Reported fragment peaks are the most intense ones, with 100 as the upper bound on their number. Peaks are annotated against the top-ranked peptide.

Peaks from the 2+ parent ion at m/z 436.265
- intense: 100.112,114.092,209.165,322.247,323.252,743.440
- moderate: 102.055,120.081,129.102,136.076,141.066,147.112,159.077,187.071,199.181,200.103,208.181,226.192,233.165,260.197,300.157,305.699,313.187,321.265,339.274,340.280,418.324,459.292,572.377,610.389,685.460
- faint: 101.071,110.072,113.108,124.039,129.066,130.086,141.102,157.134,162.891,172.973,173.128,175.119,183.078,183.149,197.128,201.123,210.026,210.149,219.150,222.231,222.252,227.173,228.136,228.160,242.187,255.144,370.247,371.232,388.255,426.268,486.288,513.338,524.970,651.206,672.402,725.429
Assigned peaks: {"101.071": "immonium Q", "102.055": "immonium E", "129.102": "y1-H2O", "130.086": "y1-NH3", "147.112": "y1", "159.077": "a2", "187.071": "b2", "242.187": "y2-H2O", "260.197": "y2", "300.157": "b3", "370.247": "y3-H2O", "371.232": "y3-NH3", "388.255": "y3", "459.292": "y4", "572.377": "y5", "685.460": "y6"}
Suggested sequence: GELLAQLK
Assignment confidence: confident, 99%
Modified residues: none
Matched intensity: 21%
Precursor neutral mass: 870.515 Da
Order taken from the database: G1-E2

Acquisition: Proteins were subjected to digestion with trypsin. Instrument | Orbitrap Fusion. Fragment m/z values are singly charged equivalents where a charge could be assigned, and as recorded otherwise.